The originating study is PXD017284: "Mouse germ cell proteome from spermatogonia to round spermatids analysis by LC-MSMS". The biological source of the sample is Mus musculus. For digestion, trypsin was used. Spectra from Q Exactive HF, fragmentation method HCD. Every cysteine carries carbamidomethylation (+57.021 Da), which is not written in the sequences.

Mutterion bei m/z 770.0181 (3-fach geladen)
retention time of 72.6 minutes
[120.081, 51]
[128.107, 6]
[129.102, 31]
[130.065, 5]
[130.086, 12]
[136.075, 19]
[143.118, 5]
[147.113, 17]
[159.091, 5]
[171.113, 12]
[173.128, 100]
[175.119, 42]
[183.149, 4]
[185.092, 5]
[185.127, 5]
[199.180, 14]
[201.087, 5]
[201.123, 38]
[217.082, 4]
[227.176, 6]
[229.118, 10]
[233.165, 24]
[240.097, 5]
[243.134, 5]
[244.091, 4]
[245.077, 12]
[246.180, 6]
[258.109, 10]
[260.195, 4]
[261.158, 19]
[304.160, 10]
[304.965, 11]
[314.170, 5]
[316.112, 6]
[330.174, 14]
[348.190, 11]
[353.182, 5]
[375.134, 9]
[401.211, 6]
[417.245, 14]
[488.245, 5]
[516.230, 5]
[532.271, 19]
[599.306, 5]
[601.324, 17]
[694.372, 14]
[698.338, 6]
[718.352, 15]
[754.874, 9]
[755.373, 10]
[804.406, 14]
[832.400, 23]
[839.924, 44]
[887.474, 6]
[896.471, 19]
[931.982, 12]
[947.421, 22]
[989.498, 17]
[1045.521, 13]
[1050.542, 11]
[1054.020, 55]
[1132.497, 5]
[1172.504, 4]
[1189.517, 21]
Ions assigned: y1 +R = 175.119, y2 +E = 304.160, y3 +L = 417.245, y4 +D = 532.271, y5 +W = 718.352, y6 +N = 832.400, y7 +D = 947.421, y9 +GQ = 1132.497, y10 +G = 1189.517, b2 +FL = 261.158, b3 +S = 348.190, y10-17 = 1172.504, b6-18 = 601.324, a2 = 233.165, internal-AEG-18 = 240.097, internal-EGG = 244.091, internal-AEG = 258.109, immonium F = 120.081, immonium W = 159.091
Likeliest peptide: FLSLSAAEGNEGGQDNWDLER
Estimated probability: 99%
Elemental formula: C98H146N28O37
Intensity explained: 34%
Bond coverage: 11 of 20
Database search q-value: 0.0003
Protein match: Lysine-specific demethylase 3A (Kdm3a, Q6PCM1)
Location: 17-37
Species: Mus musculus
Neutral mass: 2307.032 Da